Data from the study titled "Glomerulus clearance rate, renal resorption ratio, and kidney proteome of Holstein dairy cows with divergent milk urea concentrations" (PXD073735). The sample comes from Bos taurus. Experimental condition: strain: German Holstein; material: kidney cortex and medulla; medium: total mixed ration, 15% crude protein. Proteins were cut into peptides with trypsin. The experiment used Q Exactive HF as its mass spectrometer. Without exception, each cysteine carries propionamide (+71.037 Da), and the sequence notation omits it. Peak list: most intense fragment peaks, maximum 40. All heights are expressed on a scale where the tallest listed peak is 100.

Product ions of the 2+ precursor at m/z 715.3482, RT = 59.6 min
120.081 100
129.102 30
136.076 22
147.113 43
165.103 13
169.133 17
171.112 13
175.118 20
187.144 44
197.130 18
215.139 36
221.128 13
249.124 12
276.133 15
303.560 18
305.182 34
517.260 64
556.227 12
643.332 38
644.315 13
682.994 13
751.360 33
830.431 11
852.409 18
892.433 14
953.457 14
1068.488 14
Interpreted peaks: 147.11 is y1 +K, 305.18 is y3 +TG, 517.26 is y5 +PN[Deamidated], 751.36 is y7 +FS, 852.41 is y8 +T, 953.46 is y9 +T, 1068.49 is y10 +D, 215.14 is b2 +LT, 129.10 is y1-H2O, 197.13 is b2-H2O, 187.14 is a2, 221.13 is int(TF-CO), 249.12 is int(TF), 120.08 is Imm-F
Proposed sequence: LTFDTTFSPN[Deamidated]TGK - almost certain
Mods: deamidation on N10 | Molecular formula: C64H96N14O23 | Matched intensity: 68% | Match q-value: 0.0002